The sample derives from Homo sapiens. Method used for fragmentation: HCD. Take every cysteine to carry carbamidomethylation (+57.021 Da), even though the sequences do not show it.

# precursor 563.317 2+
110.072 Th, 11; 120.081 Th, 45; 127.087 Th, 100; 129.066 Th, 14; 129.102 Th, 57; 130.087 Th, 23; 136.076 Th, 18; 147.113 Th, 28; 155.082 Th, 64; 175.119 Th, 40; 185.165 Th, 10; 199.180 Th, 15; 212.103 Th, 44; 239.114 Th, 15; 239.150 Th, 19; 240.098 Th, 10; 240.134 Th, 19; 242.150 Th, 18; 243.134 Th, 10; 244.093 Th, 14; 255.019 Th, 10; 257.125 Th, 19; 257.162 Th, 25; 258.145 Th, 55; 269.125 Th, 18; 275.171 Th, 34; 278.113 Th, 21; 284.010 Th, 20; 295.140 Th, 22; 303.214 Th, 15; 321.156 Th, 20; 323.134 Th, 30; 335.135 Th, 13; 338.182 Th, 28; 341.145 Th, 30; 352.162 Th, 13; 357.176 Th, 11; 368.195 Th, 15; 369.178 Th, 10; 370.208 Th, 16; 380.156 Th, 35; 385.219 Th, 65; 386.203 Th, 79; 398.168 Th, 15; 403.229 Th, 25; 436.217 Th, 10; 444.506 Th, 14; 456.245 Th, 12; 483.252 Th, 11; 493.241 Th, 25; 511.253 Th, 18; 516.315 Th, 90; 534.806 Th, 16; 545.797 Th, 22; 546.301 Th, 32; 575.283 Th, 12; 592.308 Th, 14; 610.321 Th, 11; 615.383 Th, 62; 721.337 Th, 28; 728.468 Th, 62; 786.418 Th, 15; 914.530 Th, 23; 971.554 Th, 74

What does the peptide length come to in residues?
It has 11 residues.

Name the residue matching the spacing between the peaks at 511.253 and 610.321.
A gap of 99.068 fits valine (V), residue mass 99.068.

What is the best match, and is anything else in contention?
{"GPGGELVIQQK": "99%"}

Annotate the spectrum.
| m/z | ion |
|---|---|
| 127.087 | a2 |
| 129.102 | y1-H2O |
| 130.087 | y1-NH3 |
| 147.113 | y1 |
| 155.082 | b2 |
| 212.103 | b3 |
| 242.150 | IQ internal |
| 243.134 | EL internal |
| 244.093 | GGE internal |
| 257.125 | QQ internal |
| 257.162 | y2-H2O |
| 258.145 | y2-NH3 |
| 269.125 | b4 |
| 275.171 | y2 |
| 341.145 | PGGE internal |
| 357.176 | GGEL internal |
| 370.208 | IQQ internal |
| 380.156 | b5-H2O |
| 385.219 | y3-H2O |
| 386.203 | y3-NH3 |
| 398.168 | b5 |
| 403.229 | y3 |
| 493.241 | b6-H2O |
| 511.253 | b6 |
| 516.315 | y4 |
| 534.806 | y10²⁺ |
| 592.308 | b7-H2O |
| 610.321 | b7 |
| 615.383 | y5 |
| 728.468 | y6 |
| 914.530 | y8 |
| 971.554 | y9 |

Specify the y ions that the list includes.
y1, y2, y3, y4, y5, y6, y8, y9 and y10.

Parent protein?
GTPase Era, mitochondrial (ERAL1, O75616), residues 378 to 388.

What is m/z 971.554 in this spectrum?
The ion at m/z 971.554 is y9, corresponding to the last 9 residues (GGELVIQQK), charge 1+.

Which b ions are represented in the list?
b2, b3, b4, b5, b6 and b7.